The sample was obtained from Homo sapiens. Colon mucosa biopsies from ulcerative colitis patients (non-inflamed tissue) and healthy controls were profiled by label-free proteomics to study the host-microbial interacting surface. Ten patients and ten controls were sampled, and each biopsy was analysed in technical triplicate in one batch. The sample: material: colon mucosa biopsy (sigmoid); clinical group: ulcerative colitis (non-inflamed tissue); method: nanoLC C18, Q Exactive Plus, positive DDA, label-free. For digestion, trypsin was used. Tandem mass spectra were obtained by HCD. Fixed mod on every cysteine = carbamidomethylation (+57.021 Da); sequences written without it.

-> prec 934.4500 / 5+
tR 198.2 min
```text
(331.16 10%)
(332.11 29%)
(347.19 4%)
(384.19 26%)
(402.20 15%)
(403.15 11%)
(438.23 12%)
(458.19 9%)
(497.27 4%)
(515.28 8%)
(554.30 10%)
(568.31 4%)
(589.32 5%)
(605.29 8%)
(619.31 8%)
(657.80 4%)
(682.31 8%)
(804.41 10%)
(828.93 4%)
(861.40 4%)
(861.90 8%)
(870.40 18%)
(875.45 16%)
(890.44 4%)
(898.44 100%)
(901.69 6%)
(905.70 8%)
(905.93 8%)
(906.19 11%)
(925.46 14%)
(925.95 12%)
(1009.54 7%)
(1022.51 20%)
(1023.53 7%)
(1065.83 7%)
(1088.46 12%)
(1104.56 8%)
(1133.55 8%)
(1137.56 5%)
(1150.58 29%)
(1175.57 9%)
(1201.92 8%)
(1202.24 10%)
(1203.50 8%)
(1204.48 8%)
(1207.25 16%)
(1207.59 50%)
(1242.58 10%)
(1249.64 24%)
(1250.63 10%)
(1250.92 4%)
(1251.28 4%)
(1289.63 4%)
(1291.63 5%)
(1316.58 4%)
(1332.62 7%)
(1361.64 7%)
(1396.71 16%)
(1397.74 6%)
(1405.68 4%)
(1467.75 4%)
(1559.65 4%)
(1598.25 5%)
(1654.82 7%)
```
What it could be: {"TQTAIASEDMPNTLTEAEKLLTQHENIKNEIDNYEEDYQK picked at isotope +1": "80%", "another sequence or form": "20%"}
Neutral mass: 4667.214 Da (M+1 peak)
Ion assignments:
1207.59 y30+++ 13C
332.11 int(SED)
384.19 b4-H2O
875.45 b24+++
1207.25 y30+++
402.20 b4
438.23 y3
1088.46 y8
403.15 int(ASED)
331.16 b3
1203.50 y9
682.31 y5
515.28 b5
568.31 b6-H2O
1316.58 y10
1559.65 y12
497.27 b5-H2O
1250.92 y31+++